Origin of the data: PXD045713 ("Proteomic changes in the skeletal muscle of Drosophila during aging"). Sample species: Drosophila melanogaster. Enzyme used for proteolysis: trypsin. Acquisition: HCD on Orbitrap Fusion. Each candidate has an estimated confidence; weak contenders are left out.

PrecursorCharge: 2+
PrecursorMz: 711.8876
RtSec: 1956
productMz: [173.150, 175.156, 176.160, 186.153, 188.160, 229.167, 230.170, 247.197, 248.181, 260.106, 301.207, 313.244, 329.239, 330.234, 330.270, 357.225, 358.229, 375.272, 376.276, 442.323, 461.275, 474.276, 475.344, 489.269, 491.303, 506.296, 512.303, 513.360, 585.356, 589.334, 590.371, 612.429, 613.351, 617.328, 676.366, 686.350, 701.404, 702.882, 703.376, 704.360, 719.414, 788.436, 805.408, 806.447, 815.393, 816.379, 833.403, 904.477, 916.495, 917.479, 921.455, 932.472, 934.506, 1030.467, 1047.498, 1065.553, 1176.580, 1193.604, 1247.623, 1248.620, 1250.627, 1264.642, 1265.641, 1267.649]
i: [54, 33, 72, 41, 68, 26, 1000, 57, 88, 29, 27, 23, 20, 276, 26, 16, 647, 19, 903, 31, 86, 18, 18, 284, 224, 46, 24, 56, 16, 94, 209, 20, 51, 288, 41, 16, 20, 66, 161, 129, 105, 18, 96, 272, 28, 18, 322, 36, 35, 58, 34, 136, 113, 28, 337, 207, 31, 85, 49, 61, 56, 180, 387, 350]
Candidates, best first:
- [TMT6plex]-QMQSEVDK[TMT6plex] (99%)
Modified residues: a TMT 6/10/11-plex tag on the N-terminus and a TMT 6/10/11-plex tag on K8
Formula: C54[13C]8H105N13[15N]2O20S
Precursor error: +1.1 ppm
Explained intensity: 75%
Bonds covered: 7 of 7
Organism: Drosophila melanogaster
Measured neutral mass: 1421.761 Da
Order taken from the database: none
Fragment ions: [(230.170, "whole tag"), (260.106, "int. MQ"), (330.234, "a1"), (358.229, "b1"), (376.276, "y1"), (461.275, "a2"), (474.276, "y2-NH3"), (489.269, "b2"), (491.303, "y2"), (589.334, "a3"), (590.371, "y3"), (617.328, "b3"), (676.366, "a4"), (686.350, "b4-H2O"), (701.404, "y4-H2O"), (702.882, "p-H2O++"), (703.376, "p-NH3++"), (704.360, "b4"), (719.414, "y4"), (788.436, "y5-H2O"), (805.408, "a5"), (806.447, "y5"), (815.393, "b5-H2O"), (816.379, "b5-NH3"), (833.403, "b5"), (904.477, "a6"), (916.495, "y6-H2O"), (917.479, "y6-NH3"), (932.472, "b6"), (934.506, "y6"), (1030.467, "b7-NH3"), (1047.498, "b7"), (1065.553, "y7")]